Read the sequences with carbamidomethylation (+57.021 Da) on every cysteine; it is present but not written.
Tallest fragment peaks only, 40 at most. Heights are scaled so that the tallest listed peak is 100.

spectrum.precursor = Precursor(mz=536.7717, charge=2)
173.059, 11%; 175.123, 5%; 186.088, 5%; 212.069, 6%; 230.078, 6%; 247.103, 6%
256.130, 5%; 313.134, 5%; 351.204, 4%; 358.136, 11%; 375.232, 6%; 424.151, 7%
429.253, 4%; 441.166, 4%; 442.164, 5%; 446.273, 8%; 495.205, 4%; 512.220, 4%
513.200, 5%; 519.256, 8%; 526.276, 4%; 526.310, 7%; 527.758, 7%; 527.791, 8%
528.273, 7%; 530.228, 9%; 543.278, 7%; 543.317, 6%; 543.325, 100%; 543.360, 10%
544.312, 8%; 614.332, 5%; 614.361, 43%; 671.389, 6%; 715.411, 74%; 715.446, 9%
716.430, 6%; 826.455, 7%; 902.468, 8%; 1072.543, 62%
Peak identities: b2 at 173.059 | internal GQ at 186.088 | b3-H2O at 212.069 | b3 at 230.078 | internal PAS at 256.130 | b4 at 358.136 | y3 at 375.232 | y4-NH3 at 429.253 | b5-H2O at 441.166 | b5-NH3 at 442.164 | y4 at 446.273 | b6-NH3 at 513.200 | b6 at 530.228 | y5 at 543.325 | y6 at 614.361 | y7 at 715.411 | y8-NH3 at 826.455 | p at 1072.543
Call: DGGQTAPASIR
Match probability: 99%
PTMs: none
Formula: C43H73N15O17
Calculated mass: 1071.5309 Da
Matched intensity: 72%
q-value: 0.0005
Order not fixed by the main ion series: D1-G2, S9-R11

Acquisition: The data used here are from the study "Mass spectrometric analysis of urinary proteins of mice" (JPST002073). Sample origin: Mus musculus. The study identifies urinary proteins that rise when proximal tubular endocytic uptake via megalin is lost. Urine from conditional megalin knockout mice was compared with control mice, and urine from cilastatin-treated C57BL/6J mice with vehicle-treated mice, with four mice per group and two injections per sample. Experimental condition: material: urine. The protease used was trypsin. The instrument used was TripleTOF 5600.